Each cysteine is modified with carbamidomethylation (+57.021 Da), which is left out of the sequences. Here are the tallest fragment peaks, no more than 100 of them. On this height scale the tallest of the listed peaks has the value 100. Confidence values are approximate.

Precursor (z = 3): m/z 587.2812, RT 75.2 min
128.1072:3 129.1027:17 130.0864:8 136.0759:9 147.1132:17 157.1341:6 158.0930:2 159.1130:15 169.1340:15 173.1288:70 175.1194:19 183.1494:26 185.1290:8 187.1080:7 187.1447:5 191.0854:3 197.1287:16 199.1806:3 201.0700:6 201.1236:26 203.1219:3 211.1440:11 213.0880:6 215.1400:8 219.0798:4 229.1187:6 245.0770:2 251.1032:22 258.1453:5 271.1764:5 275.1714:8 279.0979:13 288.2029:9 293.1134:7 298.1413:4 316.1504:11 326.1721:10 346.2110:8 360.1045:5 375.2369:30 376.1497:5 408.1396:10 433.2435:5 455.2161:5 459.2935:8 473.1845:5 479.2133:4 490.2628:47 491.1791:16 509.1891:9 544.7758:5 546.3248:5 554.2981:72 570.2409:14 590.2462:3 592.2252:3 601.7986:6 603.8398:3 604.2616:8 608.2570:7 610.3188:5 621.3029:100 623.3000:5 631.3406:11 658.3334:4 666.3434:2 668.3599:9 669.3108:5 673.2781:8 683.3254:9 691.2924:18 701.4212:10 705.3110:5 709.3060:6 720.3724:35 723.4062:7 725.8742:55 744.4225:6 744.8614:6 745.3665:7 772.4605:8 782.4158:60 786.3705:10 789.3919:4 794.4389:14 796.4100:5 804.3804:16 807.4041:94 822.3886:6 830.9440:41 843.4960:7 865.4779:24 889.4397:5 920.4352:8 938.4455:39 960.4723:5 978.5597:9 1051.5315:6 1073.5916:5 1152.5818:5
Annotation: 175.12 y1, 288.20 y2, 375.24 y3, 490.26 y4, 621.30 y5, 720.37 y6, 807.40 y7, 938.45 y8, 1051.53 y9, 1152.58 y10, 201.12 b2, 316.15 b3, 479.21 b4, 608.26 b5, 709.31 b6, 822.39 b7, 158.09 y1-NH3, 271.18 y2-NH3, 789.39 y7-H2O, 920.44 y8-H2O, 298.14 b3-H2O, 590.25 b5-H2O, 691.29 b6-H2O, 804.38 b7-H2O, 173.13 a2, 159.11 int. SV-CO, 187.11 int. SV, 187.14 int. TL-CO, 191.09 int. MS-CO, 197.13 int. TL-H2O, 201.07 int. MS-H2O, 215.14 int. TL, 219.08 int. MS, 251.10 int. DY-CO, 279.10 int. DY, 293.11 int. YE, 408.14 int. DYE, 509.19 int. DYET, 136.08 immonium Y
Candidate: TVDYETLMSVMDSLR
ID confidence: 99%
PTMs: none; Calculated monoisotopic mass: 1758.8168 Da; Precursor error: +2.8 ppm; Matched intensity: 51%; Bonds covered: 13 of 14; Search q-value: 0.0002; Protein match: Biopolymer transport protein ExbD (exbD, A0A6L9JRM0); Residues: 109-123; Species: Photorhabdus laumondii; Order not shown by the fragments: T1-V2

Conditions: The biological material was derived from Photorhabdus laumondii. Protein digestion was performed with trypsin. MS/MS acquired on Q Exactive.